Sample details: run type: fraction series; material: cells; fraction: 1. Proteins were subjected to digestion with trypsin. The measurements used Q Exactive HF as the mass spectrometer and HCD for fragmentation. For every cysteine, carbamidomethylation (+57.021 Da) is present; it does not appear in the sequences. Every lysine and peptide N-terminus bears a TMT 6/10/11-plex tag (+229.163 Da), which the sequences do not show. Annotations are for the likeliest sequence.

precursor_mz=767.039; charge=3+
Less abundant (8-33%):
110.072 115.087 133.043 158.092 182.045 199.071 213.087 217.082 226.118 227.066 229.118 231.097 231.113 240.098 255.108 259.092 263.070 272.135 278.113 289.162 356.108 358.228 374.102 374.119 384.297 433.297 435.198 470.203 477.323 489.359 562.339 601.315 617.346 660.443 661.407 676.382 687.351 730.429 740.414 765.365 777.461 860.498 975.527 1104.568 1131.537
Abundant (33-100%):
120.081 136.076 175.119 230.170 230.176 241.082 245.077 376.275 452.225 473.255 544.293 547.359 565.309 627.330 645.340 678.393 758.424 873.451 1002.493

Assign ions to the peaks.
m/z 175.119: y1
m/z 289.162: y2
m/z 452.225: y3
m/z 565.309: y4
m/z 678.393: y5
m/z 777.461: y6
m/z 358.228: b1
m/z 473.255: b2
m/z 544.293: b3
m/z 645.340: b4
m/z 758.424: b5
m/z 873.451: b6
m/z 1002.493: b7
m/z 1131.537: b8
m/z 158.092: y1-NH3
m/z 272.135: y2-NH3
m/z 435.198: y3-NH3
m/z 860.498: y7-CH4SO
m/z 975.527: y8-CH4SO
m/z 1104.568: y9-CH4SO
m/z 627.330: b4-H2O
m/z 740.414: b5-H2O
m/z 617.346: a4
m/z 730.429: a5
m/z 217.082: internal DE-CO
m/z 227.066: internal DE-H2O
m/z 229.118: internal LD
m/z 231.097: internal EE-CO
m/z 241.082: internal EE-H2O
m/z 245.077: internal DE
m/z 259.092: internal EE
m/z 263.070: internal DM[Oxidation]
m/z 278.113: internal YN
m/z 356.108: internal DEE-H2O
m/z 374.119: internal DEE
m/z 136.076: immonium Y
m/z 230.170: intact tag

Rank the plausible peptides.
QDATLDEEEDM[Oxidation]VIIYNR
Match confidence: 99%